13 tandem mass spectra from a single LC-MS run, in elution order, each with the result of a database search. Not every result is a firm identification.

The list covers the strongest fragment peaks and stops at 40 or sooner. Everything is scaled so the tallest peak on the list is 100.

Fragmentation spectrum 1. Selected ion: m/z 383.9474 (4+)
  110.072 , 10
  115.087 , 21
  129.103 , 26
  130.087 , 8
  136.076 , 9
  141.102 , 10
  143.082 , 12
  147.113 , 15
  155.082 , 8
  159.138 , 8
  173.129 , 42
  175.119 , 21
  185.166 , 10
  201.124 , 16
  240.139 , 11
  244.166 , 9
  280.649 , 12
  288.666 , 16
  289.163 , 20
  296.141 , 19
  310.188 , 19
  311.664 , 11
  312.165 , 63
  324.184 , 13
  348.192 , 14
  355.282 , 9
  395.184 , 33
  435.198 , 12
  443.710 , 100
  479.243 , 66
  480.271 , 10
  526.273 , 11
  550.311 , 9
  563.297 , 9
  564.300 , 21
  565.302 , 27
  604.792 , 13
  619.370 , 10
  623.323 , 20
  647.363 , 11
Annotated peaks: 175.119 y1 +R; 289.163 y3 +GG; 280.649 y5^2+ +RD; 395.184 y8^2+ +GGD; 443.710 y9^2+ +P; 296.141 y9^3+; 604.792 y13^2+; 479.243 y15^3+ +AR; 240.139 b5^2+; 288.666 b6^2+ +P; 647.363 b7 +A; 324.184 b7^2+; 565.302 b12^2+; 435.198 y9-NH3^2+; 141.102 a2; 619.370 a7; 155.082 PG internal
Match: PARPGPAPGGDRDGGR (secure)
Calculated monoisotopic mass: 1531.7604 Da | Bonds covered: 10 of 15 | Measured neutral mass: 1531.760 Da

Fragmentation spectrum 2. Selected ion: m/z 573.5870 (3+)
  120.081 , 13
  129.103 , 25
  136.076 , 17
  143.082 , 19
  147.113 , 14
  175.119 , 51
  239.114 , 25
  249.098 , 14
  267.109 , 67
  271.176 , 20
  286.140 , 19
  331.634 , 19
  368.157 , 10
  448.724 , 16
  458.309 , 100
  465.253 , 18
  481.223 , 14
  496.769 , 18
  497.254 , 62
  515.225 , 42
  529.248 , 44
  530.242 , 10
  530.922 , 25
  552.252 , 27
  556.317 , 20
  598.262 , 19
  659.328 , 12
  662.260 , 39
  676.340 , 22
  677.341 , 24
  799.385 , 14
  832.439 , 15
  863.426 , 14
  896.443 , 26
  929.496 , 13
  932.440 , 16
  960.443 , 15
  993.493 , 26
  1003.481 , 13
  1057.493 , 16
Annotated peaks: 175.119 y1 +R; 960.443 y8; 1057.493 y9 +P; 529.248 y9^2+; 267.109 b2 +HE; 368.157 b3 +T; 515.225 b4 +F; 662.260 b5 +M(ox); 331.634 b5^2+; 249.098 b2-H2O; 598.262 b5-CH4SO; 239.114 a2; 552.252 parent-CH4SO^3+; 120.081 imm. F
Match: HETFM(ox)PPGM(diox)THVMR (outside chance) or HETFM(ox)PPGMTHVM(diox)R (outside chance)
Measured neutral mass: 1717.739 Da

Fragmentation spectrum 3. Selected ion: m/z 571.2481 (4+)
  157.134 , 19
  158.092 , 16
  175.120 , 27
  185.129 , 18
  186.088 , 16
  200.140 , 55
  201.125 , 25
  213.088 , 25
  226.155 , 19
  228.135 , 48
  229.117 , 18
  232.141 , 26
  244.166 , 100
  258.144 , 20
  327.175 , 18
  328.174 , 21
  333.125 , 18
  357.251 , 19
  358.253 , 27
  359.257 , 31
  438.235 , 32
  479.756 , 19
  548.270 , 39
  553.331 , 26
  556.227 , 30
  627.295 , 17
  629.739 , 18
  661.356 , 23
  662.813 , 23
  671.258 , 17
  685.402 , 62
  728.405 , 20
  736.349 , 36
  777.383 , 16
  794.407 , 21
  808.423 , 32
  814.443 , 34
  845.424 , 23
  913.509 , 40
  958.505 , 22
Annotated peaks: 438.235 y3 +YQK; 794.407 y6 +ENL; 556.227 b10^2+; 629.739 b11^2+ +M(ox); 258.144 y2-NH3; 777.383 y6-NH3; 671.258 b12-H2O^2+
Match: TAHDFETHDGM(ox)TEENLYQK (uncertain)
Measured neutral mass: 2280.963 Da

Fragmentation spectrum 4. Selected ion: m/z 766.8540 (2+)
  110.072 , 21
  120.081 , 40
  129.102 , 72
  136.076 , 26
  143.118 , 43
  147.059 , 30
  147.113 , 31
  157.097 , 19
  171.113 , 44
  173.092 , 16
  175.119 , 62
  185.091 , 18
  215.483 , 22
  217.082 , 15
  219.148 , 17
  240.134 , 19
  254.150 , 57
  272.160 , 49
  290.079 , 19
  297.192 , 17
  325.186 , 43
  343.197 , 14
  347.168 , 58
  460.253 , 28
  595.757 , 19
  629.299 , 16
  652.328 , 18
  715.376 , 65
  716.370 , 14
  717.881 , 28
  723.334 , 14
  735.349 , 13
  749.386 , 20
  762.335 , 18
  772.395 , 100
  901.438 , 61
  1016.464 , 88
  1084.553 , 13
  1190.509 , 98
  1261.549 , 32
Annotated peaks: 175.119 y1 +R; 347.168 y3 +GD; 460.253 y4 +I; 715.376 y7 +PGT; 772.395 y8 +G; 901.438 y9 +E; 1016.464 y10 +D; 1190.509 y11 +C(pam); 595.757 y11^2+; 1261.549 y12 +A; 171.113 b2 +GL; 272.160 b3 +T; 343.197 b4 +A; 254.150 b3-H2O; 325.186 b4-H2O; 143.118 a2; 173.092 TA internal; 290.079 C(pam)D internal
Match: GLTAC(pam)DEGPGTIGDR (probable)
Calculated monoisotopic mass: 1531.6937 Da | Bonds covered: 10 of 14 | Measured neutral mass: 1531.693 Da

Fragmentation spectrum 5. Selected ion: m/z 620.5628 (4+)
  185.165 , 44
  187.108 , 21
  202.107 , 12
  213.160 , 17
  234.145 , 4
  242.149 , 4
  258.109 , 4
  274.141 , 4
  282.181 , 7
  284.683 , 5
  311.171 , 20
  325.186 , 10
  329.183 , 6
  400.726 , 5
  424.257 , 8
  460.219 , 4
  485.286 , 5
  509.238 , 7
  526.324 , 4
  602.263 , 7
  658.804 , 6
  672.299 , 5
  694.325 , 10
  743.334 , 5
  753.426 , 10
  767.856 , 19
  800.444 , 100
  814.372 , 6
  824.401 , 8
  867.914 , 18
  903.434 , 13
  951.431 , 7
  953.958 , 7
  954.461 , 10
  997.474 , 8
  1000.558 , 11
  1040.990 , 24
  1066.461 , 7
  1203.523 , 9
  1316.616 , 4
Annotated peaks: 234.145 y2 +SK; 509.238 y4 +C(pam)T; 672.299 y5 +Y; 743.334 y6 +A; 814.372 y7 +A; 951.431 y8 +H; 1066.461 y9 +D; 1203.523 y10 +H; 602.263 y10^2+; 658.804 y11^2+ +L; 694.325 y12^2+ +A; 767.856 y13^2+ +F; 824.401 y14^2+ +L; 867.914 y15^2+ +S; 903.434 y16^2+ +A; 953.958 y17^2+ +T; 997.474 y18^2+ +S; 1040.990 y19^2+ +S; 213.160 b2 +IV; 282.181 b3-H2O; 185.165 a2; 187.108 VS internal; 274.141 SVS internal; 954.461 y17^2+ isotope
Match: IVSVSSTASLFALHDHAAYC(pam)TSK (favoured)
Measured neutral mass: 2478.222 Da

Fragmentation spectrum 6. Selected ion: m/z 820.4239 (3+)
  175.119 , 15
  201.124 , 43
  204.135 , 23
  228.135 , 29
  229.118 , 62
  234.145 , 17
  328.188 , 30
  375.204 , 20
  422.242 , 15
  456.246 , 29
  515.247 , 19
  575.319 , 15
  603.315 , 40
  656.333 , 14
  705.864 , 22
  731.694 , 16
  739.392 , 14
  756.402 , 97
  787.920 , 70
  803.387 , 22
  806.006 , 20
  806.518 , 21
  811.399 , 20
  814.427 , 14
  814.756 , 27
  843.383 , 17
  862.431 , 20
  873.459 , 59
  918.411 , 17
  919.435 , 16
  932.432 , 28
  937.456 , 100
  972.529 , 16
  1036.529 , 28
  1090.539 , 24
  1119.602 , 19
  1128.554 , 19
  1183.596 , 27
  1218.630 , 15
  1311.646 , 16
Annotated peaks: none
Match: no reliable match
Measured neutral mass: 2458.250 Da

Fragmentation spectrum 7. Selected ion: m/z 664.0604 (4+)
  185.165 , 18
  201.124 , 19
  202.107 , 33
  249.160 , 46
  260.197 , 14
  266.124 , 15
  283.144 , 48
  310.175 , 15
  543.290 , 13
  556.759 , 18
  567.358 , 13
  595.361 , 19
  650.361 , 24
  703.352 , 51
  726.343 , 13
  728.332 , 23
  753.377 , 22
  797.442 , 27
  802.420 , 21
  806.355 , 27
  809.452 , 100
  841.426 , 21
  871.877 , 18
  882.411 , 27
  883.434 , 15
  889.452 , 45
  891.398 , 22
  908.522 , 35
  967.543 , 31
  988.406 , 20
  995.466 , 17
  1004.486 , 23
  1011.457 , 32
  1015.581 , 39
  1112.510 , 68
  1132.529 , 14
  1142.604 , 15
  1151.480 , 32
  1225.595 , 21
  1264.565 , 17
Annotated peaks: 310.175 y2 +YK; 753.377 y6; 1011.457 y8 +EE; 1112.510 y9 +T; 556.759 y9^2+; 1225.595 y10 +L; 841.426 b8; 1004.486 b9 +Y; 1264.565 b11 +ME; 249.160 a2; 266.124 GAH internal
Match: IYGAHVAEYMEYLTEEDEAKYK with an M+1 precursor (probable)
Calculated monoisotopic mass: 2651.2101 Da | Bonds covered: 8 of 21 | Measured neutral mass: 2652.212 Da (M+1 peak)

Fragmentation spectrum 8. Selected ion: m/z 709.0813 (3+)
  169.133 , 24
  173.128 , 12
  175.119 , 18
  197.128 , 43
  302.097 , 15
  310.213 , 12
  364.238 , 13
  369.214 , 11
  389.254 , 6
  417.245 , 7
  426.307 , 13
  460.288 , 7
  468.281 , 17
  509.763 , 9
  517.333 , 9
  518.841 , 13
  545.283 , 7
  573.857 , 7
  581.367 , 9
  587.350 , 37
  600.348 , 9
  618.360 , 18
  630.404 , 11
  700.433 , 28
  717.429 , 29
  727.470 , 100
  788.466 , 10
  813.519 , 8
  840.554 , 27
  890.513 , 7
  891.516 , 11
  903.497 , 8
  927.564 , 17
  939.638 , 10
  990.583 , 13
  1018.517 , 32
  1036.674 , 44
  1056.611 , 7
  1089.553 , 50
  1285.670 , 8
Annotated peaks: 517.333 y5; 727.470 y7 +PI; 364.238 y7^2+; 840.554 y8 +I; 1036.674 y10 +PV; 518.841 y10^2+; 389.254 b3 +K(me)FV; 460.288 b4 +A; 618.360 b6 +GT; 717.429 b7 +V; 788.466 b8 +A; 903.497 b9 +D; 1018.517 b10 +D; 509.763 b10^2+; 1089.553 b11 +A; 545.283 b11^2+; 1285.670 b13 +PV; 600.348 b6-H2O; 169.133 PV-CO internal; 197.128 PV internal; 302.097 ADD internal; 310.213 PVI internal; 369.214 PISA internal; 468.281 PISAV internal; 581.367 PISAVL internal
Match: K(me)FVAGTVADDAPVIPISAVLK (probable)
Calculated monoisotopic mass: 2124.2194 Da | Bonds covered: 11 of 20 | Measured neutral mass: 2124.222 Da

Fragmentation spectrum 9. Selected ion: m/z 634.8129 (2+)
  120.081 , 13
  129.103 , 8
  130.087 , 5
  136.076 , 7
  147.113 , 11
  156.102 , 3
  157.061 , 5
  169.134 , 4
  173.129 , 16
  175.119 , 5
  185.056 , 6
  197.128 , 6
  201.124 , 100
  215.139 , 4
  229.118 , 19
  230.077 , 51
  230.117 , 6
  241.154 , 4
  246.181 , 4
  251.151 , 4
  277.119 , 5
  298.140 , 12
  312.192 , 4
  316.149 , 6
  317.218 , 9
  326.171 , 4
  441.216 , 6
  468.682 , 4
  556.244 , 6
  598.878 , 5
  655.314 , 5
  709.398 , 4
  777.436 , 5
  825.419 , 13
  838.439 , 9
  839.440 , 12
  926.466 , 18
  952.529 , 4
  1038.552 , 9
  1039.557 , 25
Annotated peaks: 147.113 y1 +K; 441.216 y3 +YM; 556.244 y4 +D; 655.314 y5 +V; 825.419 y7 +GL; 926.466 y8 +T; 1039.557 y9 +I; 230.077 b2 +NN(deam); 129.103 y1-H2O; 130.087 y1-NH3; 136.076 imm. Y
Match: NN(deam)ITGLVDYMK (favoured) or N(deam)NITGLVDYMK (outside chance)
Measured neutral mass: 1267.611 Da

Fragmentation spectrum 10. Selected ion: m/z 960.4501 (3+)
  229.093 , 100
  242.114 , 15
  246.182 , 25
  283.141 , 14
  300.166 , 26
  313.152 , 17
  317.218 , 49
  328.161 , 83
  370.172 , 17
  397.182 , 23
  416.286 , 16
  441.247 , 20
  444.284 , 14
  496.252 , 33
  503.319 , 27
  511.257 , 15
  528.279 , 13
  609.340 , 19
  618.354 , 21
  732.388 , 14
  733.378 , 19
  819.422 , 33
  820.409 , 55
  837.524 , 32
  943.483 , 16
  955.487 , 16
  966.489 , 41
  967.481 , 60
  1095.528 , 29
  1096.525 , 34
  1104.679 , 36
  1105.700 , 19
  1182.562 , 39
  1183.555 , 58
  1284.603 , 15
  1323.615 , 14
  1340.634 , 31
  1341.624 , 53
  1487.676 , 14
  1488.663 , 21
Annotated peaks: 246.182 y2 +VK; 317.218 y3 +A; 416.286 y4 +V; 503.319 y5 +S; 618.354 y6 +N(deam); 733.378 y7 +D; 820.409 y8 +S; 967.481 y9 +F; 1096.525 y10 +E; 1183.555 y11 +S; 1284.603 y12 +T; 1341.624 y13 +G; 1488.663 y14 +M(ox); 229.093 b3 +NGG; 328.161 b4 +V; 441.247 b5 +L; 528.279 b6 +S; 955.487 b11; 1323.615 y13-H2O; 511.257 b6-NH3; 609.340 b7-H2O; 300.166 a4
Match: NGGVLSVAEGATSTFM(ox)GTSEFSDN(deam)SVAVK (secure)
Calculated monoisotopic mass: 2878.3178 Da | Bonds covered: 18 of 28 | Measured neutral mass: 2878.328 Da

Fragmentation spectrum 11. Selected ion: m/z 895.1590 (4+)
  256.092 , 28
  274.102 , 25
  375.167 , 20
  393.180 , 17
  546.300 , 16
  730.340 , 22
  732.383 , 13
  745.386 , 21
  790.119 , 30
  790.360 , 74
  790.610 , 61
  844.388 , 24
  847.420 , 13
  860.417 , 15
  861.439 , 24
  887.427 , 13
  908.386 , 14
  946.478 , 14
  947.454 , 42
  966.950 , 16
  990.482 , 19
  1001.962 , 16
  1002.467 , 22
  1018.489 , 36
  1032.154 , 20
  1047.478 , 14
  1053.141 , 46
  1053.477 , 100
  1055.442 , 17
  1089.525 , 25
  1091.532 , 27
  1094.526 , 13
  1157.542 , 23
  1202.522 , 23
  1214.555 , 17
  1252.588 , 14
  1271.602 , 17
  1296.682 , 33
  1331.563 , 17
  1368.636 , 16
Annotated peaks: 861.439 y7; 990.482 y8 +E; 1091.532 y9 +T; 1368.636 y11 +SW(kyn); 1157.542 y18^2+; 1214.555 y19^2+ +N; 1053.141 y26^3+; 274.102 b3 +EGS; 256.092 b3-H2O; 1053.477 y26^3+ isotope
Match: EGSFP(ox)GDMSLINPFEKEWESW(kyn)TEEEQATKR (outside chance) or EGSFPGDM(ox)SLINPFEKEWESW(kyn)TEEEQATKR (outside chance)
Measured neutral mass: 3576.607 Da

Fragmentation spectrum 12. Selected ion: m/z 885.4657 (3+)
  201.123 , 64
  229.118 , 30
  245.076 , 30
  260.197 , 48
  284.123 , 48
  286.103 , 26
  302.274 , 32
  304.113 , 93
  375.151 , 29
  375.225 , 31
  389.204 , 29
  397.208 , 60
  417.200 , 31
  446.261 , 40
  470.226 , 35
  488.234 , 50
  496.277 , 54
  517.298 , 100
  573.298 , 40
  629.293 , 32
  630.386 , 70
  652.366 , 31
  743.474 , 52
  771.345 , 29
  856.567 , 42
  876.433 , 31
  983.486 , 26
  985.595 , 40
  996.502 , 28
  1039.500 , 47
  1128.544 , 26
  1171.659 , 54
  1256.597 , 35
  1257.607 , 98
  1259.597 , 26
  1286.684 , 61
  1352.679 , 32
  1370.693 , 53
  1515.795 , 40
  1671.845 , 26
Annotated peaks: 260.197 y2 +LK; 375.225 y3 +D; 446.261 y4 +A; 517.298 y5 +A; 630.386 y6 +I; 743.474 y7 +L; 985.595 y9 +EL; 1171.659 y11 +GQ(deam); 1286.684 y12 +D; 1515.795 y14 +TQ; 304.113 b3 +TSD; 417.200 b4 +I; 488.234 b5 +A; 771.345 b8 +PGE; 286.103 b3-H2O; 470.226 b5-H2O; 389.204 a4; 201.123 VT internal; 229.118 DI internal; 284.123 PGE internal; 397.208 DIAP internal; 496.277 PGELV internal
Match: TSDIAPGELVGVTQDGQ(deam)ELLIAADLK (probable)
Calculated monoisotopic mass: 2653.3698 Da | Bonds covered: 14 of 25 | Measured neutral mass: 2653.375 Da

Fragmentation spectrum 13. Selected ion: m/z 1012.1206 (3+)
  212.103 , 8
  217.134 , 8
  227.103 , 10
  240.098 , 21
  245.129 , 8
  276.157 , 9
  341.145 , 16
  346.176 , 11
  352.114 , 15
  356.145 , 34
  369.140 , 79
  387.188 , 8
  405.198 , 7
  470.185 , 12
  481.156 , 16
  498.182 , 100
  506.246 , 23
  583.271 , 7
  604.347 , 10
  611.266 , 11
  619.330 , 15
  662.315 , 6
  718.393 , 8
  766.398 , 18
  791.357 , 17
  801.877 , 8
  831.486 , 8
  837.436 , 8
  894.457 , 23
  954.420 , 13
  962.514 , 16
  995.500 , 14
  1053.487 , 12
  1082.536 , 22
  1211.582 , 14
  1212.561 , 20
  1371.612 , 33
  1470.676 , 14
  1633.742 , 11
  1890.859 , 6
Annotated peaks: 276.157 y2 +EK; 405.198 y3 +E; 506.246 y4 +T; 619.330 y5 +L; 766.398 y6 +F; 837.436 y7 +A; 894.457 y8 +G; 995.500 y9 +T; 1082.536 y10 +S; 1211.582 y11 +E; 1371.612 y12 +C(cam); 1470.676 y13 +V; 1633.742 y14 +Y; 1890.859 y17 +GAE; 240.098 b2 +(fo)-NP; 369.140 b3 +E; 498.182 b4 +E; 611.266 b5 +I; 387.188 y3-H2O; 352.114 b3-NH3; 481.156 b4-NH3; 212.103 a2; 341.145 a3; 470.185 a4; 583.271 a5; 217.134 PF-CO internal; 227.103 PE internal; 245.129 PF internal; 346.176 PFT internal; 356.145 PEE internal
Match: (fo)-NPEEIPFTSTGAEYVC(cam)ESTGAFLTEEK (probable)
Calculated monoisotopic mass: 3033.3437 Da | Bonds covered: 18 of 26 | Measured neutral mass: 3033.340 Da

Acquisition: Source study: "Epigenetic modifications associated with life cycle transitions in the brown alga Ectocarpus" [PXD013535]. This sample is of Ectocarpus siliculosus origin. Histones acid-extracted from isolated nuclei, TCA-precipitated, separated on 14% SDS-PAGE; bands excised and digested with trypsin/LysC (or chymotrypsin, ArgC, elastase); nanoLC-MS/MS on Q Exactive HF-X or TripleTOF 6600, Mascot search. The sample: strain: Ec32; material: histones from isolated nuclei; extract: acid-extracted histones, SDS-PAGE gel band, protease digest. The digesting enzyme was trypsin. Mass spectrometer Q Exactive HF-X, fragmentation HCD.